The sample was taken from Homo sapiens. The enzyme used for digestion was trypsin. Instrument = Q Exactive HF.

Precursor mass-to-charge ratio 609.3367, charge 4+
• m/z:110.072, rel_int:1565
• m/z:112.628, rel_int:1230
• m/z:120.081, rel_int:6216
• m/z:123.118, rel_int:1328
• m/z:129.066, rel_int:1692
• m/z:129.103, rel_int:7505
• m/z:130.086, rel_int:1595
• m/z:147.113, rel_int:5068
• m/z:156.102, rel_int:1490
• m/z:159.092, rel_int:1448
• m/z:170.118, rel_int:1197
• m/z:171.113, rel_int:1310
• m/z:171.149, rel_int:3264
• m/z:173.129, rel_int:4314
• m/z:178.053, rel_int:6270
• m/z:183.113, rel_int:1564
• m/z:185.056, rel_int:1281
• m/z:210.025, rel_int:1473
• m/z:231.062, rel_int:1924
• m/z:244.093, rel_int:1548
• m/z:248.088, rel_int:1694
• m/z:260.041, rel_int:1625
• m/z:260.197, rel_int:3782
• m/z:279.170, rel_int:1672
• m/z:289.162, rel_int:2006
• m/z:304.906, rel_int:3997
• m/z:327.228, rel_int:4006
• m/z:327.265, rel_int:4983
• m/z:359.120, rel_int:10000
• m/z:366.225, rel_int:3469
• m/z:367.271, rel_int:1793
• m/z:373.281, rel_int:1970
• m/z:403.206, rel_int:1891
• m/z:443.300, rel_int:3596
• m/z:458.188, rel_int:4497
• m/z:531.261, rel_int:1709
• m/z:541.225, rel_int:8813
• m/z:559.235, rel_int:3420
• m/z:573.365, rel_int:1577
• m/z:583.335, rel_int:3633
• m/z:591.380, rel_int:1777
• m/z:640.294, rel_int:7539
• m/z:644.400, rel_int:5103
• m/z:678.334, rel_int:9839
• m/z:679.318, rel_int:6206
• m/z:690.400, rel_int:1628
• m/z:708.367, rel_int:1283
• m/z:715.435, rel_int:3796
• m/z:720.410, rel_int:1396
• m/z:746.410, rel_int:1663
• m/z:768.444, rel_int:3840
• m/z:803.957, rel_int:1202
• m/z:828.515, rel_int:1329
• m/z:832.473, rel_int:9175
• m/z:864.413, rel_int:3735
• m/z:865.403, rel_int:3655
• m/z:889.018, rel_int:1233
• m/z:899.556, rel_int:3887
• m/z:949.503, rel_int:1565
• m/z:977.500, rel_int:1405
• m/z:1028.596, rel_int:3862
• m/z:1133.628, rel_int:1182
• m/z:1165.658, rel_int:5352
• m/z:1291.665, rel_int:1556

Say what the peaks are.
147.113 = y1 +K | 260.197 = y2 +L | 373.281 = y3 +L | 573.365 = y5 +AE | 644.400 = y6 +A | 715.435 = y7 +A | 828.515 = y8 +L | 899.556 = y9 +A | 1028.596 = y10 +E | 1165.658 = y11 +H | 583.335 = y11^2+ | 690.400 = y13^2+ +TL | 768.444 = y15^2+ +GV | 803.957 = y16^2+ +A | 832.473 = y17^2+ +G | 889.018 = y18^2+ +I | 231.062 = b2 +DD | 359.120 = b3 +Q | 458.188 = b4 +V | 559.235 = b5 +T | 129.103 = y1-H2O | 130.086 = y1-NH3 | 541.225 = b5-H2O | 640.294 = b6-H2O | 129.066 = GA internal | 171.113 = IG internal | 244.093 = DQ internal | 110.072 = Imm-H

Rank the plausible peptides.
- DDQVTVIGAGVTLHEALAAAELLK 0.99

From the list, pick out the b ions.
b2, b3, b4 and b5.